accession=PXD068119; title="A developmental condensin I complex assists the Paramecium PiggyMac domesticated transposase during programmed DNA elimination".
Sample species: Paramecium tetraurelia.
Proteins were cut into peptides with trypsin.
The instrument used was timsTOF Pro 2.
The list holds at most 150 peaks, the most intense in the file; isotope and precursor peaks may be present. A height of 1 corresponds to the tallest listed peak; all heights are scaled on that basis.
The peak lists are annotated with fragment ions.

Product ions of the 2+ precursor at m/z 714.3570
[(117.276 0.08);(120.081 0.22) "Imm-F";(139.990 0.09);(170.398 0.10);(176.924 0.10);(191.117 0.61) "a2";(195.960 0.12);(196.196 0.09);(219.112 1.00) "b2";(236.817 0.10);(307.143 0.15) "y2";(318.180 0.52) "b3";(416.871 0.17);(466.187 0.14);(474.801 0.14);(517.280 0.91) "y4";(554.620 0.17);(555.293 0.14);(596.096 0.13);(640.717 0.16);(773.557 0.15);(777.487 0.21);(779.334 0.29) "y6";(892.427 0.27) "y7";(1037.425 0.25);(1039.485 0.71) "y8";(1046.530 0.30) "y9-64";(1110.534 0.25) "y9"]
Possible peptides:
- AFVAFIM(+15.99)DPIC(+57.02)K (99%)
Modified residues: oxidation on M7 and carbamidomethylation on C11; Precursor mass error: +0.4 ppm; Intensity explained: 69%; Cleavages seen: 7 of 11; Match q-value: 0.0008